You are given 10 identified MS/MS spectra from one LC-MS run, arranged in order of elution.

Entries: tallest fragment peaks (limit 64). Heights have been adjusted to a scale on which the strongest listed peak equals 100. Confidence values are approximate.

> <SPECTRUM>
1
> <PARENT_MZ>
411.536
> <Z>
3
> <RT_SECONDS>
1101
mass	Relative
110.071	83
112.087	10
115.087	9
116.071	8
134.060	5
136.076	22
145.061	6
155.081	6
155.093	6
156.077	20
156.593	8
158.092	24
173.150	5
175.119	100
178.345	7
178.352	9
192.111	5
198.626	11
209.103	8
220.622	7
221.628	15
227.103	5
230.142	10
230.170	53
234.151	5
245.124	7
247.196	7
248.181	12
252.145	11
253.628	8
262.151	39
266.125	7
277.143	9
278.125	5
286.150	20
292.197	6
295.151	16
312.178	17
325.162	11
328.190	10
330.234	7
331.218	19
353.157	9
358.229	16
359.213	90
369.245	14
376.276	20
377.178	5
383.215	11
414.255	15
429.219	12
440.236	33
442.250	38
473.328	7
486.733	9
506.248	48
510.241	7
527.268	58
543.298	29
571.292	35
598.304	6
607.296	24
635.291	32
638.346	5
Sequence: [+229.1629]-EM[+15.9949]EASGAHR (highly likely)
From protein: Coiled-coil domain-containing protein 174 (CCDC174, Q6PII3)
Position in protein: 124-132
Order not fixed by the main ion series: none
Peaks accounted for: 175.119 -> y1 | 312.178 -> y2 | 156.593 -> y2^2+ | 383.215 -> y3 | 192.111 -> y3^2+ | 440.236 -> y4 | 220.622 -> y4^2+ | 527.268 -> y5 | 598.304 -> y6 | 359.213 -> b1 | 506.248 -> b2 | 635.291 -> b3 | 158.092 -> y1-17 | 295.151 -> y2-17 | 510.241 -> y5-17 | 442.250 -> b2-64 | 571.292 -> b3-64 | 331.218 -> a1 | 607.296 -> a3 | 145.061 -> SG internal | 209.103 -> AH internal | 266.125 -> GAH internal | 353.157 -> SGAH internal | 110.071 -> immonium H | 112.087 -> immonium R-17 | 230.170 -> intact tag

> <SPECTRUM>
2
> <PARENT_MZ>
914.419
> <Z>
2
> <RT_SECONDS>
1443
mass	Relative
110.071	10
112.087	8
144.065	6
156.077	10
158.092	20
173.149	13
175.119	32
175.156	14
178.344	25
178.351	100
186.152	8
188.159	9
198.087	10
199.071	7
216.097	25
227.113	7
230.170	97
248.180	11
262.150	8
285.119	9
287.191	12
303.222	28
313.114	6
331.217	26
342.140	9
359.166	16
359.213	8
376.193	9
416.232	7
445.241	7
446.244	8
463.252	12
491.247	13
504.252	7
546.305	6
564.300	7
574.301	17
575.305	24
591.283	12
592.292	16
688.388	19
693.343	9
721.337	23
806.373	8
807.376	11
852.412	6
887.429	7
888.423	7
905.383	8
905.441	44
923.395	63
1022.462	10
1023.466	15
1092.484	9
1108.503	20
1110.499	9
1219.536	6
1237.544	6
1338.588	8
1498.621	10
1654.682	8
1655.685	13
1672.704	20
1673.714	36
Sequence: [+229.1629]-TC[+57.0215]TESDVSQSQNSR (almost certain)
From protein: Protein phosphatase EYA4 (EYA4, O95677)
Position in protein: 15-28
Order not fixed by the main ion series: S5-D6, S8-Q9
Peaks accounted for: 175.119 -> y1 | 262.150 -> y2 | 376.193 -> y3 | 504.252 -> y4 | 591.283 -> y5 | 806.373 -> y7 | 905.441 -> y8 | 331.217 -> b1 | 491.247 -> b2 | 592.292 -> b3 | 721.337 -> b4 | 923.395 -> b6 | 1022.462 -> b7 | 1237.544 -> b9 | 158.092 -> y1-17 | 359.166 -> y3-17 | 887.429 -> y8-18 | 888.423 -> y8-17 | 905.383 -> b6-18 | 1219.536 -> b9-18 | 303.222 -> a1 | 463.252 -> a2 | 564.300 -> a3 | 693.343 -> a4 | 112.087 -> immonium R-17 | 230.170 -> intact tag

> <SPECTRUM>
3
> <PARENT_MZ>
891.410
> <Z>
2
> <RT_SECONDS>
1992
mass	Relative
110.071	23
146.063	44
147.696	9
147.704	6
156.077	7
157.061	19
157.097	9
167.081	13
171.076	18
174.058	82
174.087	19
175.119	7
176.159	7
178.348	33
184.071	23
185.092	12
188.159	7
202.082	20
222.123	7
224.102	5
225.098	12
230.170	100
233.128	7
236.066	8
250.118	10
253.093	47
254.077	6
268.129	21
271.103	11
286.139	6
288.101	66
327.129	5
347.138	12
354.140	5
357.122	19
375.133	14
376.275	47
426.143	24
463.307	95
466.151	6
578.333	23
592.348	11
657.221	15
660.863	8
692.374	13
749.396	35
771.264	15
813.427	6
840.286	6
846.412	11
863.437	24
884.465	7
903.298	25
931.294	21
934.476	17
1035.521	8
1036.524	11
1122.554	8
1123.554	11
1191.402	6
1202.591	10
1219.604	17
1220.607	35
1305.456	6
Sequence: [+42.0106]-MNSSTPSTANGNDSK[+229.1629] (almost certain)
From protein: Polypyrimidine tract-binding protein 3 (PTBP3, O95758)
Position in protein: 32-46
Order not fixed by the main ion series: S4-T5
Peaks accounted for: 376.275 -> y1 | 463.307 -> y2 | 578.333 -> y3 | 692.374 -> y4 | 749.396 -> y5 | 863.437 -> y6 | 934.476 -> y7 | 1035.521 -> y8 | 1122.554 -> y9 | 1219.604 -> y10 | 174.058 -> b1 | 288.101 -> b2 | 375.133 -> b3 | 846.412 -> y6-17 | 1202.591 -> y10-17 | 357.122 -> b3-18 | 146.063 -> a1 | 347.138 -> a3 | 157.097 -> PS-28 internal | 167.081 -> PS-18 internal | 174.087 -> NS-28 internal | 184.071 -> NS-18 internal | 185.092 -> PS internal | 202.082 -> NS internal | 268.129 -> STP-18 internal | 286.139 -> STP internal | 230.170 -> intact tag | 1123.554 -> y9 isotope

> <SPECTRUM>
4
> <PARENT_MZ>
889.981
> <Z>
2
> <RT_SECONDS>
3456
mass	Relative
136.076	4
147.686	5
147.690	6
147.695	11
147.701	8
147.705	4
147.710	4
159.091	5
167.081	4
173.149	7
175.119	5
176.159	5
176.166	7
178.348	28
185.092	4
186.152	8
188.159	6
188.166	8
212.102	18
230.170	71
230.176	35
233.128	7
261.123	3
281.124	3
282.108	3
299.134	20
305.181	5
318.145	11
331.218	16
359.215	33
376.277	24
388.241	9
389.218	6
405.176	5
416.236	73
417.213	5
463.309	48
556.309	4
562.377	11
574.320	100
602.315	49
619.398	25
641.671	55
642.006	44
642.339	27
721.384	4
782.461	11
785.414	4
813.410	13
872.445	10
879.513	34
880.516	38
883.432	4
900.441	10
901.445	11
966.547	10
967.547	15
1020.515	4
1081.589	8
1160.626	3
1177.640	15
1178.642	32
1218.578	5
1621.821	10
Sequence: [+229.1629]-EGWPNSPYGVSK[+229.1629] (highly likely)
From protein: Carbonyl reductase [NADPH] 3 (CBR3, O75828)
Position in protein: 187-198
Order not fixed by the main ion series: P4-N5
Peaks accounted for: 376.277 -> y1 | 463.309 -> y2 | 562.377 -> y3 | 619.398 -> y4 | 782.461 -> y5 | 879.513 -> y6 | 966.547 -> y7 | 1177.640 -> y9 | 359.215 -> b1 | 416.236 -> b2 | 602.315 -> b3 | 813.410 -> b5 | 900.441 -> b6 | 1160.626 -> y9-17 | 331.218 -> a1 | 388.241 -> a2 | 574.320 -> a3 | 785.414 -> a5 | 872.445 -> a6 | 167.081 -> SP-18 internal | 185.092 -> SP internal | 212.102 -> PN internal | 233.128 -> PY-28 internal | 261.123 -> PY internal | 281.124 -> PNS-18 internal | 299.134 -> PNS internal | 318.145 -> PYG internal | 405.176 -> SPYG internal | 417.213 -> PYGV internal | 136.076 -> immonium Y | 159.091 -> immonium W | 230.170 -> intact tag | 880.516 -> y6 isotope | 901.445 -> b6 isotope

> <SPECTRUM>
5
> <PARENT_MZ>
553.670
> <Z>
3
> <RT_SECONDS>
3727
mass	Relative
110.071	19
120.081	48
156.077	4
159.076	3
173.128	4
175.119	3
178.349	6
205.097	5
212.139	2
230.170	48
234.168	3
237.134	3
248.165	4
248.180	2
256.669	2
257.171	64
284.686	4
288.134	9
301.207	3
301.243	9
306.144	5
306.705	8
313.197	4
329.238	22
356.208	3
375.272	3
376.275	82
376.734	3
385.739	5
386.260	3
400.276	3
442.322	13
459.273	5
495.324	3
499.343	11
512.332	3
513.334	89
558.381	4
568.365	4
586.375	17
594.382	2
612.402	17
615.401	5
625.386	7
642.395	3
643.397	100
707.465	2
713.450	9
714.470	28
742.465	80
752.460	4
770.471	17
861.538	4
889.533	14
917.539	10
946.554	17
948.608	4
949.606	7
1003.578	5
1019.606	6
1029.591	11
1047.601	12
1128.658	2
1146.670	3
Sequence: [+229.1629]-VLGSGVFGTVHK[+229.1629] (almost certain)
Order not fixed by the main ion series: none
Peaks accounted for: 376.275 -> y1 | 513.334 -> y2 | 257.171 -> y2^2+ | 612.402 -> y3 | 306.705 -> y3^2+ | 713.450 -> y4 | 770.471 -> y5 | 385.739 -> y5^2+ | 917.539 -> y6 | 459.273 -> y6^2+ | 329.238 -> b1 | 442.322 -> b2 | 499.343 -> b3 | 586.375 -> b4 | 643.397 -> b5 | 742.465 -> b6 | 889.533 -> b7 | 946.554 -> b8 | 1047.601 -> b9 | 1146.670 -> b10 | 495.324 -> y2-18 | 752.460 -> y5-18 | 376.734 -> y5-18^2+ | 568.365 -> b4-18 | 625.386 -> b5-18 | 1029.591 -> b9-18 | 1128.658 -> b10-18 | 301.243 -> a1 | 558.381 -> a4 | 615.401 -> a5 | 714.470 -> a6 | 861.538 -> a7 | 1019.606 -> a9 | 159.076 -> GT internal | 205.097 -> FG internal | 237.134 -> VH internal | 288.134 -> FGT-18 internal | 306.144 -> FGT internal | 110.071 -> immonium H | 120.081 -> immonium F | 230.170 -> intact tag

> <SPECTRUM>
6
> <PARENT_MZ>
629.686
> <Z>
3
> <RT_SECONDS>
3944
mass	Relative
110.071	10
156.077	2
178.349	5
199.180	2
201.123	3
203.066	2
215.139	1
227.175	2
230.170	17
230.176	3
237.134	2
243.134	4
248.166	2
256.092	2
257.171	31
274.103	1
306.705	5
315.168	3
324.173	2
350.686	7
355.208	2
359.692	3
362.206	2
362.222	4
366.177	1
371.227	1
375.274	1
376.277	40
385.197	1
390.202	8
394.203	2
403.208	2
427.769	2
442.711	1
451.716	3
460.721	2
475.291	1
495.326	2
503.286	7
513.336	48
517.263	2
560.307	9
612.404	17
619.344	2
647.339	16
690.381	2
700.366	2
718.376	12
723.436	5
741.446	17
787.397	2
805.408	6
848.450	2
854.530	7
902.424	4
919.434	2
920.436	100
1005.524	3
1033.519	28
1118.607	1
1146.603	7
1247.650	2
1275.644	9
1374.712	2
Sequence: [+229.1629]-C[+57.0215]LGSASDLLEVHK[+229.1629] (almost certain)
Order not fixed by the main ion series: none
Peaks accounted for: 376.277 -> y1 | 513.336 -> y2 | 257.171 -> y2^2+ | 612.404 -> y3 | 306.705 -> y3^2+ | 741.446 -> y4 | 371.227 -> y4^2+ | 854.530 -> y5 | 427.769 -> y5^2+ | 390.202 -> b1 | 503.286 -> b2 | 560.307 -> b3 | 647.339 -> b4 | 718.376 -> b5 | 805.408 -> b6 | 920.436 -> b7 | 1033.519 -> b8 | 1146.603 -> b9 | 1275.644 -> b10 | 1374.712 -> b11 | 495.326 -> y2-18 | 723.436 -> y4-18 | 362.222 -> y4-18^2+ | 700.366 -> b5-18 | 787.397 -> b6-18 | 902.424 -> b7-18 | 362.206 -> a1 | 475.291 -> a2 | 619.344 -> a4 | 690.381 -> a5 | 1005.524 -> a8 | 1118.607 -> a9 | 1247.650 -> a10 | 199.180 -> LL-28 internal | 203.066 -> SD internal | 215.139 -> LE-28 internal | 227.175 -> LL internal | 237.134 -> VH internal | 243.134 -> LE internal | 256.092 -> ASD-18 internal | 274.103 -> ASD internal | 366.177 -> EVH internal | 110.071 -> immonium H | 230.170 -> intact tag

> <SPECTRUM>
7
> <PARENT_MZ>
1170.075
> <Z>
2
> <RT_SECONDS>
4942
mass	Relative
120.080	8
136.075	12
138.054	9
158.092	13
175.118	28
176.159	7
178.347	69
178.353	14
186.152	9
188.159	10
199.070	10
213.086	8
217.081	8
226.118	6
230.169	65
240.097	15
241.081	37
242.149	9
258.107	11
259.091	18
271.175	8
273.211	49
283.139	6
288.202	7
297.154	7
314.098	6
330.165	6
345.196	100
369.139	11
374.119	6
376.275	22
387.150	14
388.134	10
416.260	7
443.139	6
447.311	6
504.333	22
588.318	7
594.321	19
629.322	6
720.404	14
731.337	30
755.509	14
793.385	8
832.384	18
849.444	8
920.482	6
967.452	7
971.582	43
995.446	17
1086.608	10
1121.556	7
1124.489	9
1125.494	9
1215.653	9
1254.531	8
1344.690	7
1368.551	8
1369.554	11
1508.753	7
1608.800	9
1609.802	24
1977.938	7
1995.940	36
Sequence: [+229.1629]-DPSSDTYEEDSELLLQIR (almost certain)
From protein: SUMO-activating enzyme subunit 1 (SAE1, Q9UBE0)
Position in protein: 256-273
Order not fixed by the main ion series: P2-D5, S11-E12
Peaks accounted for: 175.118 -> y1 | 288.202 -> y2 | 416.260 -> y3 | 755.509 -> y6 | 971.582 -> y8 | 1086.608 -> y9 | 1215.653 -> y10 | 1344.690 -> y11 | 1608.800 -> y13 | 345.196 -> b1 | 731.337 -> b5 | 832.384 -> b6 | 995.446 -> b7 | 1124.489 -> b8 | 1368.551 -> b10 | 158.092 -> y1-17 | 271.175 -> y2-17 | 967.452 -> a7 | 330.165 -> SEL internal | 374.119 -> EED internal | 387.150 -> PSSD internal | 136.075 -> immonium Y | 230.169 -> intact tag | 1125.494 -> b8 isotope | 1369.554 -> b10 isotope

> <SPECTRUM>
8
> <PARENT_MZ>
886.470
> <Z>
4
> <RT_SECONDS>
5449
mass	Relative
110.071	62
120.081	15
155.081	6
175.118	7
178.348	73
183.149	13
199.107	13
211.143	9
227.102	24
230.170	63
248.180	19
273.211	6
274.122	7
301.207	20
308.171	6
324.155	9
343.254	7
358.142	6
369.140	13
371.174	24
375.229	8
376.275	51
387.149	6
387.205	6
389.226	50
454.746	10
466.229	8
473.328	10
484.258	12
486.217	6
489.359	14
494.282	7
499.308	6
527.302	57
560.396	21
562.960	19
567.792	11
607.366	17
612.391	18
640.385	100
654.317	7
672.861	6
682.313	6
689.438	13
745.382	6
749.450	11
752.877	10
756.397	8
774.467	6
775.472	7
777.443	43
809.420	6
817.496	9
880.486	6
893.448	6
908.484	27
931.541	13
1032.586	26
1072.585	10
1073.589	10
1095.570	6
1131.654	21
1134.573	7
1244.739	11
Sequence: [+229.1629]-APEIHMPEPLC[+57.0215]LIGSTEGHLVTNQEALK[+229.1629] (almost certain)
From protein: Guanylate-binding protein 5 (Gbp5, Q8CFB4)
Position in protein: 2-29
Order not fixed by the main ion series: P2-E3, P7-E8, P9-L10, I13-H19
Peaks accounted for: 376.275 -> y1 | 489.359 -> y2 | 560.396 -> y3 | 689.438 -> y4 | 817.496 -> y5 | 931.541 -> y6 | 1032.586 -> y7 | 1131.654 -> y8 | 1244.739 -> y9 | 301.207 -> b1 | 527.302 -> b3 | 640.385 -> b4 | 777.443 -> b5 | 389.226 -> b5^2+ | 908.484 -> b6 | 454.746 -> b6^2+ | 1134.573 -> b8 | 567.792 -> b8^2+ | 672.861 -> b10^2+ | 752.877 -> b11^2+ | 809.420 -> b12^2+ | 273.211 -> a1 | 499.308 -> a3 | 612.391 -> a4 | 749.450 -> a5 | 880.486 -> a6 | 183.149 -> PL-28 internal | 199.107 -> PE-28 internal | 211.143 -> PL internal | 227.102 -> PE internal | 274.122 -> LC[+57.0215] internal | 308.171 -> GHL internal | 324.155 -> PEP internal | 358.142 -> MPE internal | 371.174 -> PLC[+57.0215] internal | 387.205 -> LC[+57.0215]L internal | 484.258 -> PLC[+57.0215]L internal | 110.071 -> immonium H | 230.170 -> intact tag

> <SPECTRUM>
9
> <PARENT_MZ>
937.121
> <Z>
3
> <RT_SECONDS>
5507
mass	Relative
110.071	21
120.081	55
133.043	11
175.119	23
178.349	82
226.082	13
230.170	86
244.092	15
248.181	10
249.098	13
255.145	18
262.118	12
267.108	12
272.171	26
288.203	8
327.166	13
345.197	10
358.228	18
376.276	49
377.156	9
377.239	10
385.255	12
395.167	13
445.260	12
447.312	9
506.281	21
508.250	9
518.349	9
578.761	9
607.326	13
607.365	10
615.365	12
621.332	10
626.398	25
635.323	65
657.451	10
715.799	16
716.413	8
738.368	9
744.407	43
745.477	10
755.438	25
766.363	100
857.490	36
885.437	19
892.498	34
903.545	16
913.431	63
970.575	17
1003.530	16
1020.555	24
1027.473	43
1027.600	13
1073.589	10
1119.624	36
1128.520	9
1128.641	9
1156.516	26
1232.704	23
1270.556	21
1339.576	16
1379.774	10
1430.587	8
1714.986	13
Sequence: [+229.1629]-FEEMFNENC[+57.0215]FLVQHEQILPR (almost certain)
From protein: Zinc finger protein 460 (ZNF460, Q14592)
Position in protein: 173-192
Order not fixed by the main ion series: Q16-I17
Peaks accounted for: 175.119 -> y1 | 272.171 -> y2 | 385.255 -> y3 | 626.398 -> y5 | 755.438 -> y6 | 892.498 -> y7 | 1020.555 -> y8 | 1119.624 -> y9 | 1232.704 -> y10 | 1379.774 -> y11 | 377.239 -> b1 | 506.281 -> b2 | 635.323 -> b3 | 766.363 -> b4 | 913.431 -> b5 | 1027.473 -> b6 | 1156.516 -> b7 | 1270.556 -> b8 | 1430.587 -> b9 | 255.145 -> y2-17 | 1003.530 -> y8-17 | 607.326 -> a3 | 738.368 -> a4 | 885.437 -> a5 | 1128.520 -> a7 | 226.082 -> NE-18 internal | 244.092 -> NE internal | 249.098 -> HE-18 internal | 262.118 -> FN internal | 267.108 -> HE internal | 377.156 -> QHE-18 internal | 395.167 -> QHE internal | 508.250 -> HEQI internal | 110.071 -> immonium H | 120.081 -> immonium F | 133.043 -> immonium C(cam) | 230.170 -> intact tag

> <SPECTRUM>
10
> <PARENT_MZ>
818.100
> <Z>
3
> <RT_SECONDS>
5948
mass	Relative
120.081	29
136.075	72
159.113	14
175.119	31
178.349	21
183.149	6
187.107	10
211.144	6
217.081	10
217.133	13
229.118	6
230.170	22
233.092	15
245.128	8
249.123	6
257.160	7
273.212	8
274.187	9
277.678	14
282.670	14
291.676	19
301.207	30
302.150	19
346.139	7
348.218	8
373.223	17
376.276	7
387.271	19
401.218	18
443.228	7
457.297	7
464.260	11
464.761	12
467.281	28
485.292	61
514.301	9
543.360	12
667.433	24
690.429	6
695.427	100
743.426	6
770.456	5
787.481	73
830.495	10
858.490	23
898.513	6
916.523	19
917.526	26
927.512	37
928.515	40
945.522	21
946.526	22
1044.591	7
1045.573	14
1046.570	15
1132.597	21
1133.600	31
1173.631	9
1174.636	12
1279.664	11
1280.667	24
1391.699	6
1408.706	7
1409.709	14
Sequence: [+229.1629]-APSPLYSVEFSEEPFGVIVR (almost certain)
Order not fixed by the main ion series: P2-S3, P4-L5, G16-V17
Peaks accounted for: 175.119 -> y1 | 274.187 -> y2 | 387.271 -> y3 | 543.360 -> y5 | 690.429 -> y6 | 787.481 -> y7 | 916.523 -> y8 | 1045.573 -> y9 | 1132.597 -> y10 | 1279.664 -> y11 | 1408.706 -> y12 | 301.207 -> b1 | 485.292 -> b3 | 695.427 -> b5 | 858.490 -> b6 | 945.522 -> b7 | 1044.591 -> b8 | 1173.631 -> b9 | 257.160 -> y2-17 | 770.456 -> y7-17 | 898.513 -> y8-18 | 467.281 -> b3-18 | 927.512 -> b7-18 | 273.212 -> a1 | 457.297 -> a3 | 667.433 -> a5 | 830.495 -> a6 | 917.526 -> a7 | 159.113 -> SV-28 internal | 183.149 -> PL-28 internal | 187.107 -> SV internal | 211.144 -> PL internal | 217.081 -> SE internal | 217.133 -> PF-28 internal | 229.118 -> VE internal | 245.128 -> PF internal | 302.150 -> PFG internal | 401.218 -> PFGV internal | 514.301 -> PFGVI internal | 120.081 -> immonium F | 136.075 -> immonium Y | 230.170 -> intact tag | 928.515 -> b7-18 isotope | 946.526 -> b7 isotope | 1046.570 -> y9 isotope | 1174.636 -> b9 isotope

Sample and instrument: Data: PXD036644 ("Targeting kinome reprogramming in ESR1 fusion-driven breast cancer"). Organisms in this study: Homo sapiens and Mus musculus. Experimental condition: material: patient-derived xenograft tumor; clinical group: ER-positive breast cancer; fraction: 05. The sample was digested using trypsin. MS/MS on LTQ Orbitrap, fragmentation by HCD.